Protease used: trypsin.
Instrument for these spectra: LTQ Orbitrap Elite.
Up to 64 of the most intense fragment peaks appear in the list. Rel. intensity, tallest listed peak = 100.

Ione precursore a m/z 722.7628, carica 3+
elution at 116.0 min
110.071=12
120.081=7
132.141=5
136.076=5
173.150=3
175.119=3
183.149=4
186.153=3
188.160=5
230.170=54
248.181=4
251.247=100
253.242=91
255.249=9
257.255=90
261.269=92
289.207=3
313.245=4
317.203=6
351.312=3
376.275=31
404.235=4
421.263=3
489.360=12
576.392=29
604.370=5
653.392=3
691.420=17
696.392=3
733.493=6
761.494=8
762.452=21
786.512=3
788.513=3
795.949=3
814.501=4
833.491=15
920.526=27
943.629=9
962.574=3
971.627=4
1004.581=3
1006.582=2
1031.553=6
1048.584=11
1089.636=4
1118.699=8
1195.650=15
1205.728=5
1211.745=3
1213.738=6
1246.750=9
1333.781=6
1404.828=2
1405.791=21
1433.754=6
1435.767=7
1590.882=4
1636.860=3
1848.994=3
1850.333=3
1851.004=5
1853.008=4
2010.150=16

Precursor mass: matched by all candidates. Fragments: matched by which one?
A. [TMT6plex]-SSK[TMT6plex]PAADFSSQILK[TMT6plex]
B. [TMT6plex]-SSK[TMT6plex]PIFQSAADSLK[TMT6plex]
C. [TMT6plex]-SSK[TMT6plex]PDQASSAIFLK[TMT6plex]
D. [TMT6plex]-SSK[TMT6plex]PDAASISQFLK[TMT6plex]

[TMT6plex]-SSK[TMT6plex]PIFQSAADSLK[TMT6plex], option B.

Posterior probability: 99%
Labelled peaks: {"immonium F": 120.081, "intact tag": 230.170, "a1": 289.207, "b1": 317.203, "y1": 376.275, "b2": 404.235, "b4-17^2": 421.263, "y2": 489.360, "y3": 576.392, "y4": 691.420, "a3": 733.493, "b3": 761.494, "y5": 762.452, "b11^2": 795.949, "y6": 833.491, "y7": 920.526, "a5": 943.629, "b5": 971.627, "y8-17": 1031.553, "y8": 1048.584, "b6": 1118.699, "y9": 1195.650, "b7": 1246.750, "b8": 1333.781, "b9": 1404.828, "y11": 1405.791, "b11": 1590.882}